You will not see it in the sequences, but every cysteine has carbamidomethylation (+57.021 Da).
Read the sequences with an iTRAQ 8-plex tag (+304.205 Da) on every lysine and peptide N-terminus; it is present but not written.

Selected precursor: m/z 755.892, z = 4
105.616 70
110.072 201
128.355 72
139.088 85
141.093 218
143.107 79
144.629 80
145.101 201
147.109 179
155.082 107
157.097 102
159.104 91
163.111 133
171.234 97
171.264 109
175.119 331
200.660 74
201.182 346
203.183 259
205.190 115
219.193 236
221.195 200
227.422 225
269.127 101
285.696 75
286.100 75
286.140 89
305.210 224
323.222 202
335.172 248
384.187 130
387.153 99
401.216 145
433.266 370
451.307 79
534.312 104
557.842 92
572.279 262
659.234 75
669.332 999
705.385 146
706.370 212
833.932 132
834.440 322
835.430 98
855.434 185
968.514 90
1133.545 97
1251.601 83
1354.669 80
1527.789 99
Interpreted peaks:
ion	m/z
int. PG	155.082
y1	175.119
int. PGN	269.127
y6^2	335.172
y3-NH3	384.187
int. PSSD	387.153
y3	401.216
b1	433.266
b2	534.312
y5	572.279
y6	669.332
b4	706.370
b5	834.440
y8	855.434
y9	968.514
y13	1354.669
Top candidate: QTGDQASQNKPSSDLSVPGNPER, almost certain, 99%
Elemental formula: C111[13C]14H206N38[15N]2O46; Theoretical neutral mass: 3019.5420 Da; Intensity explained: 44%; Bonds covered: 11 of 22; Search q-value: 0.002; Neutral mass: 3019.539 Da; Order taken from the database: G3-D4, A6-K10, P11-D14, S16-V17, G19-N20, P21-E22

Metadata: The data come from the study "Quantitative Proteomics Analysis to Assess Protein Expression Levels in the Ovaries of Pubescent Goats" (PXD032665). Organism of origin: Capra hircus. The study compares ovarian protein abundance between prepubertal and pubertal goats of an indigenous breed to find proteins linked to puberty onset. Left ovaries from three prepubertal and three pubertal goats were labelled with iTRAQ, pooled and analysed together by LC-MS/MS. The sample: strain: Anhui white goat; material: ovary; itraq mix: prepubertal and pubertal ovaries. Cleaved with trypsin. Acquisition was done on Q Exactive HF.